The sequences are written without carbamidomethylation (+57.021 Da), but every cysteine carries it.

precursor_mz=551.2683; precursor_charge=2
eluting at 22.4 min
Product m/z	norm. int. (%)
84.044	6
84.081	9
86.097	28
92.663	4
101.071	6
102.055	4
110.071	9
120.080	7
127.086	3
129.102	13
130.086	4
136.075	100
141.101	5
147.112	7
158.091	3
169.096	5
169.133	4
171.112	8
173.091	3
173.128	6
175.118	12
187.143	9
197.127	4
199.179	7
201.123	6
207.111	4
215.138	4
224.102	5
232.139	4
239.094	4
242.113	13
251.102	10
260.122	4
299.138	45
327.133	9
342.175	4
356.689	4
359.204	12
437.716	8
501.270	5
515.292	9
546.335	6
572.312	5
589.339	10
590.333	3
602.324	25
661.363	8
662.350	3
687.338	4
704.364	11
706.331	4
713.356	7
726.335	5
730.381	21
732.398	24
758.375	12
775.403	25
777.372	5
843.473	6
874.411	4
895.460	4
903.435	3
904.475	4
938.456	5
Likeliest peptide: YYADSVK(+43.01)GR (probable, 85%); alternatively something unlisted (unlikely, 15%)
Calculated mass: 1100.5251 Da | Precursor mass error: -2.7 ppm | Explained intensity: 39% | Backbone bonds with an ion: 6 of 8 | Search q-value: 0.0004 | Precursor neutral mass: 1100.522 Da | Order not fixed by the main ion series: S5-K7
Fragment matches:
ion	m/z
imm(Y)	136.075
y1-NH3+	158.091
y1+	175.118
y2+	232.139
a2+	299.138
b2+	327.133
y5-NH3+	572.312
y5+	589.339
y6-NH3+	687.338
y6+	704.364
y7-NH3+	758.375
y7+	775.403
y8+	938.456

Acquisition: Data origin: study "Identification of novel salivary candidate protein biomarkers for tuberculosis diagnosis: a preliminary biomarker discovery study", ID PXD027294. Origin (species): Homo sapiens. Peptides were produced with trypsin as the protease. Peptides were fragmented with HCD and the spectra were recorded on Q Exactive.